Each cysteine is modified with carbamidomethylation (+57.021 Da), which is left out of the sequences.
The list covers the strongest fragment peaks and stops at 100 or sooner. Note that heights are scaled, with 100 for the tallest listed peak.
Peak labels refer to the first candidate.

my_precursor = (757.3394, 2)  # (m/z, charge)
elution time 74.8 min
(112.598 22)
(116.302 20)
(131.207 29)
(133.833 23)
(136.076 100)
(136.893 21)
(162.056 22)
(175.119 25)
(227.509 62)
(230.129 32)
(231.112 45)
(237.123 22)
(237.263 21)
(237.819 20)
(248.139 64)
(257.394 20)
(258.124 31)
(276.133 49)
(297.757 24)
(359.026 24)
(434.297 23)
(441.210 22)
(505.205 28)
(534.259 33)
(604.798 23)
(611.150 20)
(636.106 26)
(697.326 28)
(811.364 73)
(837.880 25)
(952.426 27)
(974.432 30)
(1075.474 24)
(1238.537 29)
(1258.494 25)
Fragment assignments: 175.119 = y1; 534.259 = y5; 697.326 = y6; 811.364 = y7; 974.432 = y8; 1075.474 = y9; 1238.537 = y10; 276.133 = b2; 258.124 = b2-H2O; 248.139 = a2; 136.076 = imm Y
Best match: QFYTYNYGSQSR (prob. 0.99)
Modified residues: none; Formula: C68H92N18O22; Theoretical neutral mass: 1512.6634 Da; Matched intensity: 44%; Cleavages seen: 7 of 11; Source protein: Galectin-3-binding protein (Lgals3bp, O70513); Taxon: Rattus norvegicus; Observed mass: 1512.664 Da; Order taken from the database: Q1-F2, G8-S11

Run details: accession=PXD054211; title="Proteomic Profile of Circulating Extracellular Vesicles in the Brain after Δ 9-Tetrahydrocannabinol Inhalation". Sample origin: Rattus norvegicus. CSF EVs isolated by size-exclusion columns, lysed in RIPA, chloroform/methanol precipitated, reduced, alkylated, trypsin digested, C18 desalted; nanoLC-MS/MS on Q Exactive HF-X with HCD, label-free quantitation, triplicate injections. Conditions of this sample: strain: Wistar; material: cerebrospinal fluid extracellular vesicles; extract: size-exclusion EV isolation, RIPA lysis, tryptic digest. The protease here was trypsin. The spectra were recorded on Q Exactive HF-X.